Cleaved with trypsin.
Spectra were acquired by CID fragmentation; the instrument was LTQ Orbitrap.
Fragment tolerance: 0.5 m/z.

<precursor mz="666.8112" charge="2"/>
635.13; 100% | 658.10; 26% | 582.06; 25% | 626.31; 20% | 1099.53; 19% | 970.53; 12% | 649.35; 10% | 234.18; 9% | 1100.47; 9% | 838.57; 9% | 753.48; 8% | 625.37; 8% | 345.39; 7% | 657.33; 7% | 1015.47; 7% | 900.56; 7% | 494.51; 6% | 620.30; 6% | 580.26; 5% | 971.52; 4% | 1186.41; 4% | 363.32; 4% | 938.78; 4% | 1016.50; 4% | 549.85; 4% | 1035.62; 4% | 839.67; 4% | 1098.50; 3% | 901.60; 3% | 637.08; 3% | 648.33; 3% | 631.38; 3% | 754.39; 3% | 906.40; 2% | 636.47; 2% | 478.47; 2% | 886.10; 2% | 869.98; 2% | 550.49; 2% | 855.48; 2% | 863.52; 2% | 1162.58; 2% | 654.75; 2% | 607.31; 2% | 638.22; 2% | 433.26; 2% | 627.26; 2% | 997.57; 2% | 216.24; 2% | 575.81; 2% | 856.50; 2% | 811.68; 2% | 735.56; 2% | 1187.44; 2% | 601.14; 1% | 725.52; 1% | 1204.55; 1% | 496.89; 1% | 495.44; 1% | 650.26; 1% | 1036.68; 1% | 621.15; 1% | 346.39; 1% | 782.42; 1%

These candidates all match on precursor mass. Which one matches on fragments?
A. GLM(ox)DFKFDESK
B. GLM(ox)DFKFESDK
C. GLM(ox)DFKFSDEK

Candidate A. Matches (b and y ions) = 17 for A, 12 for B and 12 for C.

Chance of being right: 99%
Ions assigned: y2 (234.18), y3 (363.32), b4 (433.26), b5 (580.26), y9^2+ (582.06), y5 (625.37), parent-18^2+ (658.10), y6 (753.48), y6 isotope (754.39), b7-17 (838.57), b7-17 isotope (839.67), b7 (855.48), b7 isotope (856.50), y7 (900.56), y7 isotope (901.60), b8 (970.53), b8 isotope (971.52), y8 (1015.47), y8 isotope (1016.50), b9 (1099.53), b9 isotope (1100.47), y9 (1162.58)